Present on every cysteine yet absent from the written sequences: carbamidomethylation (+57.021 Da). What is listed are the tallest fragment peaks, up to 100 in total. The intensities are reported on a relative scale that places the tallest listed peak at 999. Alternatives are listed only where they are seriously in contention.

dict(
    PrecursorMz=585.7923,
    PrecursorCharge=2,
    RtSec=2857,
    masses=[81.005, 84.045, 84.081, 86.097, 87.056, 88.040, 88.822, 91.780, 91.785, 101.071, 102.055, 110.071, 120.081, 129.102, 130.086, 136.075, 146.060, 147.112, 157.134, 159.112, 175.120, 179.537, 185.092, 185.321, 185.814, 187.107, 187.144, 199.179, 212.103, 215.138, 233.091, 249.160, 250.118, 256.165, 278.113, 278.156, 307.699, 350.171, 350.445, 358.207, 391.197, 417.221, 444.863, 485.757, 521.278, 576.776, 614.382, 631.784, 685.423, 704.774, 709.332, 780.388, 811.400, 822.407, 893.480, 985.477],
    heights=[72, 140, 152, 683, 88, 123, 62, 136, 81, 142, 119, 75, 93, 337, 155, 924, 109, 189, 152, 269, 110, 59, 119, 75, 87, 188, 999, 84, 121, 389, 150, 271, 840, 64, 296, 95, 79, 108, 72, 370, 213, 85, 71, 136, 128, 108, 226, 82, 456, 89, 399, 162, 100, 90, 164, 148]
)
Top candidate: NYLASTYPNK (high, 99%)
Monoisotopic mass: 1169.5717 Da
Precursor error: -1.4 ppm
Bonds covered: 4 of 9
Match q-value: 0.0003
Observed mass: 1169.570 Da
Residues whose order the peaks leave open: N1-Y2, A4-Y7, P8-N9
Assignments: K-NH3 immonium at 84.081 | L/I immonium at 86.097 | a1 at 87.056 | y1-H2O at 129.102 | y1-NH3 at 130.086 | Y immonium at 136.075 | y1 at 147.112 | a2 at 250.118 | b2 at 278.113 | y3 at 358.207 | b3 at 391.197 | y7 at 780.388 | y8 at 893.480

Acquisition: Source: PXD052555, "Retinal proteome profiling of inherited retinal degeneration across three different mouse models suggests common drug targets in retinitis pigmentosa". This sample is of Mus musculus origin. Recorded for this sample: material: retina; genotype: Pde6b rd10 homozygous; health: retinitis pigmentosa model; time: postnatal day 38; setting: dark rearing to postnatal day 28, then cyclic light rearing for 9 days; sex: male. Proteolysis: trypsin. Instrument = Q Exactive; fragmentation = HCD.